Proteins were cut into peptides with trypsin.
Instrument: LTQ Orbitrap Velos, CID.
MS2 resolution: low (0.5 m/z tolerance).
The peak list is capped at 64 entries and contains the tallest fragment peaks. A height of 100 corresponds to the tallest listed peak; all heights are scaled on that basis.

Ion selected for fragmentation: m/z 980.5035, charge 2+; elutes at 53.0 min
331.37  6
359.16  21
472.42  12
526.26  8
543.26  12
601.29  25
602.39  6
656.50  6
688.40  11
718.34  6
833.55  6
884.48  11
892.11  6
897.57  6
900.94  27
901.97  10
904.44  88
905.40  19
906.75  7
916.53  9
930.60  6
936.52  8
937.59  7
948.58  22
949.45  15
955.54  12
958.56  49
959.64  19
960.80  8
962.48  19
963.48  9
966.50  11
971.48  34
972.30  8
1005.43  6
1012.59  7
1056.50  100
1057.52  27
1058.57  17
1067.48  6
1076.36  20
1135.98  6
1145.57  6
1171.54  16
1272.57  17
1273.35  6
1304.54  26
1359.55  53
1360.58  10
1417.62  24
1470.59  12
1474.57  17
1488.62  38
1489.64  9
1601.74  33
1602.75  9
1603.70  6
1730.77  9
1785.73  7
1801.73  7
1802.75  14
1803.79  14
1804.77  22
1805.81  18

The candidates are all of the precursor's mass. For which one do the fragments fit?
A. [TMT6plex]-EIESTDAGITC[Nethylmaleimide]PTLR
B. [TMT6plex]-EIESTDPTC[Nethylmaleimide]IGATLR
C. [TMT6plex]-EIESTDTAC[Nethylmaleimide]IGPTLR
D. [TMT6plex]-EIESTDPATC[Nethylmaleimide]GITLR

[TMT6plex]-EIESTDTAC[Nethylmaleimide]IGPTLR, listed as C.

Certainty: confident
Labelled peaks:
331.37 → a1
359.16 → b1
472.42 → b2
526.26 → y5-17
543.26 → y5
601.29 → b3
602.39 → b3 iso1
656.50 → y6
688.40 → b4
884.48 → y7
904.44 → b6
905.40 → b6 iso1
955.54 → y8
971.48 → parent-18^2+
1005.43 → b7
1056.50 → y9
1057.52 → y9 iso1
1076.36 → b8
1171.54 → y10
1272.57 → y11
1304.54 → b9
1359.55 → y12
1360.58 → y12 iso1
1417.62 → b10
1470.59 → y13-18
1474.57 → b11
1488.62 → y13
1489.64 → y13 iso1
1601.74 → y14
1602.75 → y14 iso1
1785.73 → b14